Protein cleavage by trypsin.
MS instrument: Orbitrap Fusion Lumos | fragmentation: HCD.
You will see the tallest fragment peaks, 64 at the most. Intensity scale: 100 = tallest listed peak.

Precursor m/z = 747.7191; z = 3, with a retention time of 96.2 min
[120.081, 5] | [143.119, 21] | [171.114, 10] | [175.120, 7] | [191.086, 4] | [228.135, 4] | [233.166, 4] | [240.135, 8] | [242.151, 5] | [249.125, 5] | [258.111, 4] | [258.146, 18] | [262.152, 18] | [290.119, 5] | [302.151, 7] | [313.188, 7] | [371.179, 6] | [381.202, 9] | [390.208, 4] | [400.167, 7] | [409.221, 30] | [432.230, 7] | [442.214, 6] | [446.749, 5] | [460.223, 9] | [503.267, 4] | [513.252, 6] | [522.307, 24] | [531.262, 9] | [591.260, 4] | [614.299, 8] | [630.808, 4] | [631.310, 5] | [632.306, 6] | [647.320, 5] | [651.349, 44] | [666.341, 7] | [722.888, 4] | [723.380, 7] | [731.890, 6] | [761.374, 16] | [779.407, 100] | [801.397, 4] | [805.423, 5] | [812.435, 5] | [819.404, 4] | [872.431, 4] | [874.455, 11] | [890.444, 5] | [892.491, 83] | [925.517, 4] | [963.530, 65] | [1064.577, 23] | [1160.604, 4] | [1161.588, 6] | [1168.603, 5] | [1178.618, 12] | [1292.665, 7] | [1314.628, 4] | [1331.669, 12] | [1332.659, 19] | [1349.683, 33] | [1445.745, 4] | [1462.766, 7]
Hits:
#1 GLSMAATFIGNNTAIQELFSR, probability 99%
PTMs: none | Error: +4.2 ppm | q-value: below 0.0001 | Precursor neutral mass: 2240.135 Da | Residues the ladder does not order: G1-L2, M4-A5
Peak annotations: imm. F at 120.081, a2 at 143.119, b2 at 171.114, y1 at 175.120, b3-H2O at 240.135, IQ internal at 242.151, TF internal at 249.125, QE internal at 258.111, b3 at 258.146, y2 at 262.152, SMA internal at 290.119, AIQ internal at 313.188, b4-H2O at 371.179, y6-H2O++ at 381.202, y6++ at 390.208, y3 at 409.221, a5 at 432.230, b5-H2O at 442.214, y7++ at 446.749, b5 at 460.223, a6 at 503.267, b6-H2O at 513.252, y4 at 522.307, b6 at 531.262, b7-H2O at 614.299, b7 at 632.306, y5 at 651.349, y12-H2O++ at 666.341, y13-H2O++ at 722.888, y13-NH3++ at 723.380, y13++ at 731.890, b8-H2O at 761.374, y6 at 779.407, y14++ at 805.423, b9-H2O at 874.455, y7 at 892.491, y8 at 963.530, y9 at 1064.577, y10-H2O at 1160.604, y10-NH3 at 1161.588, y10 at 1178.618, y11 at 1292.665, y12-H2O at 1331.669, y12-NH3 at 1332.659, y12 at 1349.683, y13-NH3 at 1445.745, y13 at 1462.766